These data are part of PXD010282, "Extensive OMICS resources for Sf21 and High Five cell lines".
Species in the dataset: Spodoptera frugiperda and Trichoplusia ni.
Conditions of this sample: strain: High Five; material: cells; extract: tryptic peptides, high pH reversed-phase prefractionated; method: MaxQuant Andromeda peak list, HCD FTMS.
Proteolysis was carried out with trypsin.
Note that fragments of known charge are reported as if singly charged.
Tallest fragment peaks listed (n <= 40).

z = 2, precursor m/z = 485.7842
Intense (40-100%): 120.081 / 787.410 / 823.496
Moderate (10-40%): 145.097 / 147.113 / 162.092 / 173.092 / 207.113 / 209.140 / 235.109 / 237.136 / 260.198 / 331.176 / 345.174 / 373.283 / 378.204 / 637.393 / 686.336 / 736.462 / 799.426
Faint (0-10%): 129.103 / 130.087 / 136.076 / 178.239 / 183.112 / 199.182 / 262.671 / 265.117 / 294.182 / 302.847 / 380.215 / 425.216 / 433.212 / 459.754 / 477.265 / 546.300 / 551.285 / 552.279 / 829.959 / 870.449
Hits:
1. FSVTYLLK 99%
Elemental formula: C48H75N9O12; Precursor error: +0.3 ppm; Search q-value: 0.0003; Observed mass: 969.554 Da
Peak assignments:
- 120.081: imm. F
- 129.103: y1-H2O
- 130.087: y1-NH3
- 136.076: imm. Y
- 147.113: y1
- 207.113: a2
- 235.109: b2
- 260.198: y2
- 265.117: internal TY
- 373.283: y3
- 378.204: internal TYL
- 637.393: y5
- 736.462: y6
- 823.496: y7